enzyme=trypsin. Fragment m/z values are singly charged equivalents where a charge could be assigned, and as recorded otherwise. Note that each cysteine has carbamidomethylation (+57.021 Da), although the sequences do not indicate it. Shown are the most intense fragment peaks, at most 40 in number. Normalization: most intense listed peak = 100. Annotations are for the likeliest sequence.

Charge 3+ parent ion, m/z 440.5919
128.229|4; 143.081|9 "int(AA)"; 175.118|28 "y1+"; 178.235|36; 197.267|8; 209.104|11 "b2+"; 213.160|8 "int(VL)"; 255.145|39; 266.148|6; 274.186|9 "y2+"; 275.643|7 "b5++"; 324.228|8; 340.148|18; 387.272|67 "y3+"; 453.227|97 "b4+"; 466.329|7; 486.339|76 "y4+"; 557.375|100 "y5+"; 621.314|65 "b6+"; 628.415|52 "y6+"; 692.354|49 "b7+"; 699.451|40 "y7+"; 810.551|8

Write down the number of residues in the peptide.
13 residues.

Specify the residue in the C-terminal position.
Arginine, symbol R.

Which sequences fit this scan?
- HAMLPAAAAVLVR [99%]

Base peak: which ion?
m/z 557.375 is due to y5+, that is, the last 5 residues (AVLVR), charge 1+.